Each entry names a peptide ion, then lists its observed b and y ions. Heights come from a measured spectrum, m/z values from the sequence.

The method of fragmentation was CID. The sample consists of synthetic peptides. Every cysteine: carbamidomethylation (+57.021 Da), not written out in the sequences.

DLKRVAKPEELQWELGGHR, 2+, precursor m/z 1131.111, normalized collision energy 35
357.213|2 = b3
369.199|2 = y3
426.221|8 = y4
513.314|19 = b4
519.309|1 = b9++
539.305|54 = y5
548.288|1 = y9++
612.383|10 = b5
640.372|2 = b11++
668.347|9 = y6
683.420|15 = b6
789.905|2 = y13++
797.441|2 = b13++
811.515|65 = b7
825.423|3 = y14++
854.427|15 = y7
861.962|4 = b14++
874.958|5 = y15++
908.568|6 = b8
918.504|2 = b15++
947.015|7 = b16++
953.008|58 = y16++
975.526|7 = b17++
982.485|12 = y8
1017.056|42 = y17++
1037.610|75 = b9
1044.055|72 = b18++
1073.598|999 = y18++
1095.569|100 = y9

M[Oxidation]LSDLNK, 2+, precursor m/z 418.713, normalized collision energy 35
147.113|98 = y1
245.137|71 = y4++
261.127|473 = b2
261.156|473 = y2
345.195|22 = y6++
348.159|85 = b3
374.240|192 = y3
463.186|118 = b4
489.267|109 = y4
576.270|999 = b5
576.299|999 = y5
689.383|95 = y6
690.313|153 = b6

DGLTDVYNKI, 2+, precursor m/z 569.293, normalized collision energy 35
173.056|13 = b2
260.197|146 = y2
286.140|338 = b3
374.240|206 = y3
376.203|5 = y6++
387.187|299 = b4
426.727|38 = y7++
483.269|92 = y8++
502.214|130 = b5
503.746|453 = b9++
511.779|54 = y9++
537.303|733 = y4
601.283|479 = b6
636.372|185 = y5
751.398|559 = y6
764.346|219 = b7
852.446|999 = y7
878.389|242 = b8
965.530|18 = y8
1006.484|491 = b9
1022.552|2 = y9

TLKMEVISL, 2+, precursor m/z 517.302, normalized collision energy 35
215.139|82 = b2
219.134|571 = y2
302.162|3 = b5++
332.218|137 = y3
343.234|36 = b3
351.696|9 = b6++
408.238|66 = b7++
431.286|64 = y4
451.754|507 = b8++
474.274|71 = b4
560.329|44 = y5
603.317|109 = b5
691.370|43 = y6
702.385|294 = b6
815.470|999 = b7
819.464|279 = y7
902.502|201 = b8
932.549|1 = y8

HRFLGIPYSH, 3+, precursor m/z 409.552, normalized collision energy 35
122.058|1 = y2++
147.587|7 = b2++
156.077|350 = y1
221.121|14 = b3++
243.109|141 = y2
252.116|593 = y4++
277.664|56 = b4++
294.167|19 = b2
306.174|225 = b5++
308.658|29 = y5++
337.169|35 = y6++
362.716|758 = b6++
406.172|1 = y3
411.243|2 = b7++
441.236|12 = b3
467.245|19 = y8++
492.774|115 = b8++
503.225|999 = y4
536.290|436 = b9++
545.296|59 = y9++
554.320|27 = b4
611.341|292 = b5
616.309|11 = y5
673.330|29 = y6
724.425|309 = b6
786.414|1 = y7
821.478|1 = b7
933.483|2 = y8
984.541|1 = b8

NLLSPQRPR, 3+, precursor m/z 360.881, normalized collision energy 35
136.589|2 = y2++
272.172|10 = y2
278.669|3 = y4++
405.235|3 = b7++
427.254|500 = y7++
428.250|999 = b4
428.273|999 = y3
453.761|1 = b8++
483.796|45 = y8++
525.303|1 = b5
556.331|1 = y4
653.362|1 = b6
653.384|1 = y5
740.416|1 = y6
809.463|1 = b7
906.516|1 = b8

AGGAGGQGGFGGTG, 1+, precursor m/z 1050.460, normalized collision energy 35
314.146|2 = b5
371.167|47 = b6
438.198|27 = y5
495.220|43 = y6
499.226|234 = b7
552.241|308 = y7
556.247|129 = b8
613.269|96 = b9
680.300|241 = y8
737.321|325 = y9
760.337|775 = b10
794.343|794 = y10
817.359|351 = b11
865.380|366 = y11
874.380|353 = b12
922.401|999 = y12
975.428|946 = b13
979.423|122 = y13

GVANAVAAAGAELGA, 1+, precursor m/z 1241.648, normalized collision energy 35
413.214|7 = b5
460.240|4 = y5
512.283|15 = b6
517.262|3 = y6
583.320|19 = b7
588.299|31 = y7
654.357|88 = b8
659.336|58 = y8
725.394|126 = b9
730.373|96 = y9
782.416|73 = b10
829.441|19 = y10
853.453|228 = b11
900.479|29 = y11
982.495|514 = b12
1014.521|50 = y12
1085.559|40 = y13
1095.579|999 = b13
1152.601|735 = b14

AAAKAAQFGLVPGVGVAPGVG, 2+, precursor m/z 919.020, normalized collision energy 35
329.182|109 = y4
342.214|2 = b4
400.219|41 = y5
413.251|3 = b5
465.264|1 = b10++
484.288|11 = b6
499.287|1 = y6
556.309|21 = y7
563.324|1 = b12++
591.835|1 = b13++
612.346|18 = b7
641.369|2 = b14++
655.377|5 = y8
669.880|3 = b15++
712.399|7 = y9
719.414|7 = b16++
754.933|17 = b17++
759.415|32 = b8
803.459|5 = b18++
809.452|999 = y10
812.464|8 = y18++
816.436|13 = b9
831.970|14 = b19++
847.983|5 = y19++
881.504|140 = b20++
883.502|11 = y20++
908.520|59 = y11
929.520|62 = b10
1021.604|5 = y12
1028.589|983 = b11
1078.625|28 = y13
1125.641|10 = b12
1182.663|11 = b13
1225.694|26 = y14
1281.731|114 = b14
1338.753|7 = b15
1353.753|14 = y15
1424.790|3 = y16
1437.821|76 = b16
1495.827|3 = y17
1508.858|230 = b17
1623.922|1 = y18
1662.933|1 = b19

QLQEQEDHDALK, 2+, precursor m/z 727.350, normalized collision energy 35
242.150|62 = b2
260.197|124 = y2
331.234|692 = y3
370.208|179 = b3
414.198|37 = y7++
446.261|826 = y4
478.228|216 = y8++
499.251|312 = b4
504.723|31 = b8++
542.749|290 = y9++
562.236|178 = b9++
583.320|821 = y5
597.755|356 = b10++
606.778|553 = y10++
627.310|224 = b5
654.297|869 = b11++
663.320|999 = y11++
698.347|448 = y6
756.352|28 = b6
827.389|451 = y7
871.379|216 = b7
955.448|308 = y8
1008.438|138 = b8
1084.491|507 = y9
1123.465|203 = b9
1194.502|163 = b10
1212.549|282 = y10
1307.586|354 = b11
1325.633|43 = y11

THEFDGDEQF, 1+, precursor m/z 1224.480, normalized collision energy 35
368.156|39 = b3
423.187|2 = y3
515.225|50 = b4
538.214|4 = y4
595.236|13 = y5
630.252|354 = b5
687.273|50 = b6
710.263|33 = y6
802.300|500 = b7
857.331|162 = y7
931.343|486 = b8
986.374|156 = y8
1059.401|999 = b9
1123.433|55 = y9

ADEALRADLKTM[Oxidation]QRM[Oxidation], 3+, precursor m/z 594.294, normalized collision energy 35
166.053|1 = y1
187.071|15 = b2
299.128|6 = y4++
316.114|13 = b3
322.154|9 = y2
328.672|1 = b6++
349.652|31 = y5++
364.190|3 = b7++
387.151|21 = b4
413.699|58 = y6++
450.213|47 = y3
470.241|865 = y7++
478.246|6 = b9++
500.235|18 = b5
542.293|21 = b10++
563.273|41 = y9++
597.248|12 = y4
641.324|15 = y10++
656.336|95 = b6
666.335|21 = b12++
698.296|293 = y5
727.373|9 = b7
730.364|4 = b13++
733.384|67 = y12++
797.906|55 = y13++
808.415|31 = b14++
826.391|14 = y6
842.400|999 = b8
855.419|26 = y14++
939.475|7 = y7
955.484|141 = b9
1054.502|1 = y8
1083.579|58 = b10
1125.539|1 = y9